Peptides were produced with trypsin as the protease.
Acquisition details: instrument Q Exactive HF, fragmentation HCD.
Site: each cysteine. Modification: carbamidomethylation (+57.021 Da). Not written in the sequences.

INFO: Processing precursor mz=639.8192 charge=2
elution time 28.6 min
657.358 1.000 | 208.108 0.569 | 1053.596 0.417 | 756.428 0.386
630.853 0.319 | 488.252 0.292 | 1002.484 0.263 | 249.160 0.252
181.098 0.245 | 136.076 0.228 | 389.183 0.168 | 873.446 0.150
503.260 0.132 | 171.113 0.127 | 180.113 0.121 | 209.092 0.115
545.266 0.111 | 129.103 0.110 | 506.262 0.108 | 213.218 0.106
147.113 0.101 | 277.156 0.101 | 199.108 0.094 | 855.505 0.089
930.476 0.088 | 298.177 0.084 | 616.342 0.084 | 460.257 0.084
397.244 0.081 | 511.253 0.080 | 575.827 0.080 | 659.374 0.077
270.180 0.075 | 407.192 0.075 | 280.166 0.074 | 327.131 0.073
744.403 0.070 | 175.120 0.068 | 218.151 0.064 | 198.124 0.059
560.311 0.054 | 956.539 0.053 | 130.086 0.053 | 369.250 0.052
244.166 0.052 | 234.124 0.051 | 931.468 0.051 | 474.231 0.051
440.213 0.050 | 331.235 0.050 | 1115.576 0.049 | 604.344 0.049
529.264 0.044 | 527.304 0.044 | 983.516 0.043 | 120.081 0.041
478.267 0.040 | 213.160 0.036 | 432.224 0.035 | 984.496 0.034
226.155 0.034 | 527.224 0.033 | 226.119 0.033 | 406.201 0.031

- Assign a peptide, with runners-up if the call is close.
  1. YLEEQIAQER (very strong)

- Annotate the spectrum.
  136.076 [Y immonium]; 175.120 [y1]; 249.160 [a2]; 277.156 [b2]; 406.201 [b3]; 432.224 [y3]; 503.260 [y4]; 616.342 [y5]; 744.403 [y6]; 873.446 [y7]; 1002.484 [y8]; 1115.576 [y9]

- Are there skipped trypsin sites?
  No site was missed.

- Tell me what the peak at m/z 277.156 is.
  What appears at m/z 277.156 is b2, namely the first 2 residues (YL), charge 1+.

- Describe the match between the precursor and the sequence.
  Using the theoretical m/z of 639.8199, one obtains an error of -1.0 ppm.